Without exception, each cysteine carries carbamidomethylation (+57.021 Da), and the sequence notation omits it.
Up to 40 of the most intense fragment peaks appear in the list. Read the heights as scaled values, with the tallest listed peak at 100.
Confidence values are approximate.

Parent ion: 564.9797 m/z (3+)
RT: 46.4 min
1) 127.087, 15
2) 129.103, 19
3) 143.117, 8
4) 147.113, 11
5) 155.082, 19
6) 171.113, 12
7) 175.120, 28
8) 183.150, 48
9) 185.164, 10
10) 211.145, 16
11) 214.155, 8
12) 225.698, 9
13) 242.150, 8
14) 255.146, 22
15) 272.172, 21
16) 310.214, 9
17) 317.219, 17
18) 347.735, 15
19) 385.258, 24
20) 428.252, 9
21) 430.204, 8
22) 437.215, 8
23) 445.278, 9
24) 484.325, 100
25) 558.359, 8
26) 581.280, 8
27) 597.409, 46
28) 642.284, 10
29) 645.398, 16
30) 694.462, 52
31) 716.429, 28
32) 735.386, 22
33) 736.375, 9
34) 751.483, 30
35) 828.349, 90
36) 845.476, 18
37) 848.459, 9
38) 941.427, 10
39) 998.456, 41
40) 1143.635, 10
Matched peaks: y1 = 147.113, y3 = 317.219, y4 = 445.278, y5 = 558.359, y6 = 645.398, y7 = 716.429, y8 = 845.476, y11 = 1143.635, b2 = 171.113, b7 = 735.386, b8 = 848.459, y1-18 = 129.103, y4-17 = 428.252, a2 = 143.117, internal-GELH = 437.215
Best candidate: LGELHANIEASLQGIK (90%)
PTMs: none
Formula: C74H125N21O24
Calculated mass: 1691.9206 Da
Share of listed intensity explained: 24%
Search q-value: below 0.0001
Stretches of unproven order: L1-G2, E3-H5, A6-N7, G14-I15
Likely also present: TGDRPDADLGPIVLPR (3+), giving y1 = 175.120, y2 = 272.172, y3 = 385.258, b4 = 430.204, y4 = 484.325, y5 = 597.409, b6 = 642.284, y6 = 694.462, y7 = 751.483, b8 = 828.349, b9 = 941.427, b10 = 998.456

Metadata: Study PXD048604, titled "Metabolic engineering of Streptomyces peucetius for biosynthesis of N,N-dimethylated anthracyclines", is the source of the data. The analysed material came from Streptomyces peucetius subsp. caesius. Digest: trypsin. Fragment spectra were generated by HCD and measured on Q Exactive HF.